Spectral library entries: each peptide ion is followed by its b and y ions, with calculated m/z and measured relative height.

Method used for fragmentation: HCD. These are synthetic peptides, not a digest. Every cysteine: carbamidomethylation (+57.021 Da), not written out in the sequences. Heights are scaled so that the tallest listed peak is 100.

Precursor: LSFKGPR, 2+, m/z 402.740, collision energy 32
175.119:9 <y1>
201.123:17 <b2>
229.148:16 <y4++>
272.172:7 <y2>
302.682:28 <y5++>
329.193:100 <y3>
346.198:64 <y6++>
457.288:85 <y4>
604.357:68 <y5>
691.389:82 <y6>

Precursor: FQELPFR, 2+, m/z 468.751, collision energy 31
175.119:21 <y1>
266.666:1 <y4++>
276.134:30 <b2>
322.187:5 <y2>
405.177:9 <b3>
419.240:37 <y3>
532.324:29 <y4>
661.367:100 <y5>
789.425:15 <y6>

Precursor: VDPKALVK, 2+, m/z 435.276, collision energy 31
147.113:13 <y1>
215.103:17 <b2>
246.181:4 <y2>
328.229:100 <y6++>
359.265:3 <y3>
385.742:4 <y7++>
430.302:18 <y4>
511.287:2 <b5>
558.397:13 <y5>
624.372:6 <b6>
655.450:43 <y6>
770.477:7 <y7>

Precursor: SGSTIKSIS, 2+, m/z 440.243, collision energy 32
106.050:100 <y1>
145.061:93 <b2>
232.093:19 <b3>
333.140:13 <b4>
387.721:7 <b8++>
434.261:59 <y4>
446.225:16 <b5>
547.345:34 <y5>
574.320:12 <b6>
648.393:14 <y6>
661.352:60 <b7>
735.425:7 <y7>
774.436:5 <b8>